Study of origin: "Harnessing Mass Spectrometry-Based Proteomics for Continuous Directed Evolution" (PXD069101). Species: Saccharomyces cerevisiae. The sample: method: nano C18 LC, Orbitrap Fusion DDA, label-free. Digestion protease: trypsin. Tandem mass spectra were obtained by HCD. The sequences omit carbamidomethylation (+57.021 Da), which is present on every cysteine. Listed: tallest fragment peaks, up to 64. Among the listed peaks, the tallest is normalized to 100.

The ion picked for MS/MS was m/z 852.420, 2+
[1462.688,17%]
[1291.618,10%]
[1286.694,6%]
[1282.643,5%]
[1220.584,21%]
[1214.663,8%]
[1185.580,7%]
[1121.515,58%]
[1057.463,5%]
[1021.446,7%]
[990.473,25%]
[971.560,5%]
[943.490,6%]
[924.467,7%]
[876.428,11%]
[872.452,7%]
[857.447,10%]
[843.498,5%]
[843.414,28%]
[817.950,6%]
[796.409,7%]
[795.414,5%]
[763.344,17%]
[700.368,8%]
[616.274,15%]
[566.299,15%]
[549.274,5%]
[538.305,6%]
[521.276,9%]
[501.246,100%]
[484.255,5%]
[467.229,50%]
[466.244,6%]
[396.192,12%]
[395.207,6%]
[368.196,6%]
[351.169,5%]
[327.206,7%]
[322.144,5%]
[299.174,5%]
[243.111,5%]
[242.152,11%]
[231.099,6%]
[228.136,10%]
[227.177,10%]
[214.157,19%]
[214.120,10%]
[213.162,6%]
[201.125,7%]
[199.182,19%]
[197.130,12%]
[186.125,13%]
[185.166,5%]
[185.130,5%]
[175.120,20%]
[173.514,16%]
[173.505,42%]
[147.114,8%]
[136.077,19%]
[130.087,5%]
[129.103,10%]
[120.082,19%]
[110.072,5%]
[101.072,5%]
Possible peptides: {"QLGNAVMNLFDPNDR": "99%"}
Mods: none | Chemical formula: C72H114N22O24S | Calculated mass: 1702.8097 Da | Matched intensity: 61% | Protein: Alpha-mannosidase (AMS1, P22855) | Organism: Saccharomyces cerevisiae | Measured neutral mass: 1702.825 Da
Annotation: 101.072 [a1], 120.082 [immonium F], 175.120 [y1], 214.157 [a2], 228.136 [int. NL], 242.152 [b2], 243.111 [int. GNA], 299.174 [b3], 395.207 [b4-18], 396.192 [b4-17], 466.244 [b5-18], 467.229 [b5-17], 484.255 [b5], 501.246 [y4], 566.299 [b6-17], 616.274 [y5], 763.344 [y6], 843.414 [p-18^2], 876.428 [y7], 924.467 [b9-17], 990.473 [y8], 1121.515 [y9], 1185.580 [b11-18], 1220.584 [y10], 1282.643 [b12-18], 1291.618 [y11], 1462.688 [y13]